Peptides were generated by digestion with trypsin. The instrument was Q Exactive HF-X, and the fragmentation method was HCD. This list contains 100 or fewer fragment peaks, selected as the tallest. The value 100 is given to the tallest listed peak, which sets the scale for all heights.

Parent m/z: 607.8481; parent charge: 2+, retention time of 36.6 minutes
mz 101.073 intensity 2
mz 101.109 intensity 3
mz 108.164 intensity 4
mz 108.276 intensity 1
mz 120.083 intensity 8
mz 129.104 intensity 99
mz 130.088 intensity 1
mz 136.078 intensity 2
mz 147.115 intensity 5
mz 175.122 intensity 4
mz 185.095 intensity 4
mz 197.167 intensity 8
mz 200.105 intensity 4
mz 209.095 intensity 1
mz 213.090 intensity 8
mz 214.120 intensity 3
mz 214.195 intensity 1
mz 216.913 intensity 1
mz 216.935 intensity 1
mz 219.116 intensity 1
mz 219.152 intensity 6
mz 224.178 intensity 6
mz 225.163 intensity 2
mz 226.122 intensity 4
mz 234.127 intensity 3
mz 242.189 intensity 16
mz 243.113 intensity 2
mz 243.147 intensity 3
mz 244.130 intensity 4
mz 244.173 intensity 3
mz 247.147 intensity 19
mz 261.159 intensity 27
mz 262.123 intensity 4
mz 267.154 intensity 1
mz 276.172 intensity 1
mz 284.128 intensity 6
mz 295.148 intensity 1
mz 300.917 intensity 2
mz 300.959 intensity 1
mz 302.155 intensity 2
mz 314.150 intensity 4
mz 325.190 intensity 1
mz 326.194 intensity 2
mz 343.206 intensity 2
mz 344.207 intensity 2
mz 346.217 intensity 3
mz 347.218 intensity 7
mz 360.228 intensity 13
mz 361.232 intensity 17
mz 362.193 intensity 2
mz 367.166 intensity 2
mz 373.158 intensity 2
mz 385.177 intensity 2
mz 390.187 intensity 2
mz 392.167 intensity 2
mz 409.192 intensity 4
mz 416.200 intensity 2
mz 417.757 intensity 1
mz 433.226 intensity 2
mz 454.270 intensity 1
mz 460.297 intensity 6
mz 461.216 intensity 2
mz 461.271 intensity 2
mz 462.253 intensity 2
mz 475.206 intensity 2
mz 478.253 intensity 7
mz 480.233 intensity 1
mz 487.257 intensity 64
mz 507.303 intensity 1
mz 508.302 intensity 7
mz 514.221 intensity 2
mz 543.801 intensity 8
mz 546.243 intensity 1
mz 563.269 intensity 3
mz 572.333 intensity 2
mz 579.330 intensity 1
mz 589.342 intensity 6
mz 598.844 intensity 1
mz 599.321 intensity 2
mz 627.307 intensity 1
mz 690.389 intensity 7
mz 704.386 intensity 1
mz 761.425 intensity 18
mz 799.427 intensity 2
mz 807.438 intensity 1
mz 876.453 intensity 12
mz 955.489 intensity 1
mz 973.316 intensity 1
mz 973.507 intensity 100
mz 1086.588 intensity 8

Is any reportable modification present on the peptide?
No reportable modification.

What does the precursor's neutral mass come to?
M = (m/z − 1.00728) × 2 = 1213.682 Da.

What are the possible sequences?
KLPDATEIATR, 0.99

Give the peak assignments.
101.109 a1
175.122 y1
185.095 internal PD-CO
213.090 internal PD
214.195 a2
224.178 b2-H2O
225.163 b2-NH3
242.189 b2
276.172 y2
284.128 internal PDA
385.177 internal PDAT
454.270 b4
460.297 y4
478.253 y9-H2O 2+
487.257 y9 2+
507.303 b5-H2O
514.221 internal PDATE
543.801 y10 2+
589.342 y5
598.844 parent-H2O 2+
627.307 internal PDATEI
690.389 y6
761.425 y7
876.453 y8
955.489 y9-H2O
973.507 y9
1086.588 y10

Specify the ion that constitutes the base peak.
The peak at m/z 973.507 is assigned to y9, which represents the last 9 residues (PDATEIATR), charge 1+.

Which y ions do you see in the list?
y1, y2, y4, y5, y6, y7, y8, y9 and y10.

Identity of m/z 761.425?
For m/z 761.425, the assignment is y7: the last 7 residues (ATEIATR), charge 1+.